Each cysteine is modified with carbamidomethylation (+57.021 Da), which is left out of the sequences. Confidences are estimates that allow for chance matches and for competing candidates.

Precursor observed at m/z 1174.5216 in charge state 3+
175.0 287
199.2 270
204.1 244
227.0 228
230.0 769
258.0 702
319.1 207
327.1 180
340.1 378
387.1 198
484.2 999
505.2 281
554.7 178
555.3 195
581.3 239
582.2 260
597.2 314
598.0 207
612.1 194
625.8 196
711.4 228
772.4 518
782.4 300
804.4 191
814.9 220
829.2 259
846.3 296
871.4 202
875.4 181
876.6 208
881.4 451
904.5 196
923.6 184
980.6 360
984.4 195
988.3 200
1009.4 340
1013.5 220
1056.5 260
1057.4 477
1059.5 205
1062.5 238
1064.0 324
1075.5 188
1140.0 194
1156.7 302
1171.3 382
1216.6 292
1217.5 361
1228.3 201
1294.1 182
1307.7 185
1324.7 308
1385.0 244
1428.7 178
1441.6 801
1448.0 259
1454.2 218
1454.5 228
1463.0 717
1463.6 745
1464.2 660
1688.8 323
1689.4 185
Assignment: PCPELPPNCIEAVVAADSCPQCGQVGCVHSGR
How sure: very likely, 90%
PTMs: only the fixed ones; Formula: C143H229N45O49S5; Calculated monoisotopic mass: 3520.5414 Da; Error: +0.4 ppm; Explained intensity: 40%; Bonds covered: 15 of 31; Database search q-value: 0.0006; Peptide ends: one end was not made by the enzyme
Labelled peaks: 175.0 y1; 319.1 y3; 555.3 y5; 772.4 y7; 871.4 y8; 1056.5 y10; 1216.6 y11; 1441.6 y13; 1688.8 y15; 625.8 y17^3; 782.4 y22^3; 1463.6 y27^2; 1013.5 y28^3; 258.0 b2; 484.2 b4; 597.2 b5; 1307.7 b11; 1454.2 y27-H2O^2; 230.0 a2; 327.1 a3

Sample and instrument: For digestion, trypsin was used. Precursors were fragmented using HCD. Fragments were measured at unit resolution, so match them within 0.5 m/z.